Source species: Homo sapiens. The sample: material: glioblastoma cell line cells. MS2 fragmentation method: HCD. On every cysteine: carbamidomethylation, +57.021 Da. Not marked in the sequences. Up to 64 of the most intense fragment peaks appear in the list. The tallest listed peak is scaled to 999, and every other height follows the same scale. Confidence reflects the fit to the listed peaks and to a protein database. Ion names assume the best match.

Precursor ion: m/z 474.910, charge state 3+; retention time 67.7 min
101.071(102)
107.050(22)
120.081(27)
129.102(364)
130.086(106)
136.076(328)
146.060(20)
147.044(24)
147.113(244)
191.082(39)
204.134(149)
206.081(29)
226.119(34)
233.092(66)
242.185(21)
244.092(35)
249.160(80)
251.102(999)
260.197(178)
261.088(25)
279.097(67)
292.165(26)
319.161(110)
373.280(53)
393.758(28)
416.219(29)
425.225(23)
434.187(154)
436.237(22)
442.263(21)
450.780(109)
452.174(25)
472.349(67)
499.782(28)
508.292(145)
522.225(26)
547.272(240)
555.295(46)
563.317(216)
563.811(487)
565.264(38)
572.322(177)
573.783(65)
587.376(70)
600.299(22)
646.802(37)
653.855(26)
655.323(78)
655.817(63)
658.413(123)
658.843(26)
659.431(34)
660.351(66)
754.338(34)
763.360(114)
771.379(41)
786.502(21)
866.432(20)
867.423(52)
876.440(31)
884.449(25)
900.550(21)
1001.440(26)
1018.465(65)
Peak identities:
* 147.113 = y1
* 260.197 = y2
* 373.280 = y3
* 472.349 = y4
* 587.376 = y5
* 658.413 = y6
* 786.502 = y7
* 393.758 = y7²⁺
* 900.550 = y8
* 450.780 = y8²⁺
* 508.292 = y9²⁺
* 572.322 = y10²⁺
* 653.855 = y11²⁺
* 436.237 = y11³⁺
* 279.097 = b2
* 129.102 = y1-H2O
* 130.086 = y1-NH3
* 242.185 = y2-H2O
* 442.263 = y8-NH3²⁺
* 499.782 = y9-NH3²⁺
* 563.317 = y10-H2O²⁺
* 563.811 = y10-NH3²⁺
* 261.088 = b2-H2O
* 251.102 = a2
* 244.092 = internal-QD
* 101.071 = Q immonium
* 136.076 = Y immonium
Peptide: DYQDNKADVILK selected as M+1
Confidence in the match: moderate, 70%
Other candidates: DYQ[Deamidated]DNKADVILK (very weak, 20%)